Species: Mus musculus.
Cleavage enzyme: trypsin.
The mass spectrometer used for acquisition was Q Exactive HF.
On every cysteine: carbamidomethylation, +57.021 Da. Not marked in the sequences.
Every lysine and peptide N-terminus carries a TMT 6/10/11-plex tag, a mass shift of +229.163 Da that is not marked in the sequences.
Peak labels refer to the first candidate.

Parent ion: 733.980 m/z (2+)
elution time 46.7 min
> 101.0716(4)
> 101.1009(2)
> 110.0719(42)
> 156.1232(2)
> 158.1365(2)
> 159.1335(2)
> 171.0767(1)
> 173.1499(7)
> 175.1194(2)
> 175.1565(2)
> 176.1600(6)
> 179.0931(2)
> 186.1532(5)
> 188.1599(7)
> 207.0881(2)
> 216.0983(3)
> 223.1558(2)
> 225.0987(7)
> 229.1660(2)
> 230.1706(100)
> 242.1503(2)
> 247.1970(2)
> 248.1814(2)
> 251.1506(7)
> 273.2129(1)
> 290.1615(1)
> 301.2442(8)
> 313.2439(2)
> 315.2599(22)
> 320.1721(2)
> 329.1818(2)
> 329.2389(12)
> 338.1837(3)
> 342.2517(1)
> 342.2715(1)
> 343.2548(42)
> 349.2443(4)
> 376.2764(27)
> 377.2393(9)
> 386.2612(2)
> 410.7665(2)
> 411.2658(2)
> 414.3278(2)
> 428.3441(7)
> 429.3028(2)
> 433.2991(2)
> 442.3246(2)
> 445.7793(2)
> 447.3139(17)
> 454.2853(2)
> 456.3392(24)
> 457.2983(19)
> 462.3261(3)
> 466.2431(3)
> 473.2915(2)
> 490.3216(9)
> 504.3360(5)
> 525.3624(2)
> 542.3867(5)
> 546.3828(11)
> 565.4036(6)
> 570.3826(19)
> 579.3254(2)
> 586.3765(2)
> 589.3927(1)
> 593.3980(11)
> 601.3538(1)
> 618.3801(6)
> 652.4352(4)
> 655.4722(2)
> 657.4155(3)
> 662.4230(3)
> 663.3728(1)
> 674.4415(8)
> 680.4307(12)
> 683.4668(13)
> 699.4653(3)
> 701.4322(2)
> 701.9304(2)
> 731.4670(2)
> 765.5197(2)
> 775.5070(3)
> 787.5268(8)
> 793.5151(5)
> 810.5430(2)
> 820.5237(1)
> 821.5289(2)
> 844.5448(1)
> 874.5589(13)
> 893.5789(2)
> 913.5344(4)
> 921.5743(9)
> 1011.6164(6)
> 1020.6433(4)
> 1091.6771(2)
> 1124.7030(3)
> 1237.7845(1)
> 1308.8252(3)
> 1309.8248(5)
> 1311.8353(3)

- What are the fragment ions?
  y1	376.2764
y2	447.3139
y3	546.3828
y4	674.4415
y5	787.5268
y6	874.5589
y7	1011.6164
y8	1124.7030
b1	343.2548
b2	456.3392
b3	593.3980
b4	680.4307
b5	793.5151
b6	921.5743
b7	1020.6433
b8	1091.6771
y2-18	429.3028
y4-17	657.4155
b4-18	662.4230
b5-18	775.5070
a1	315.2599
a2	428.3441
a3	565.4036
a4	652.4352
a5	765.5197
a6	893.5789
int(HS-18)	207.0881
int(LH-28)	223.1558
int(HS)	225.0987
int(LQ)	242.1503
int(LH)	251.1506
int(LHS-18)	320.1721
int(SLQ)	329.1818
int(LHS)	338.1837
int(HSLQ)	466.2431
imm(Q)	101.0716
imm(H)	110.0719
whole tag	230.1706

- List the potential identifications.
  LLHSLQVAK, probability 0.99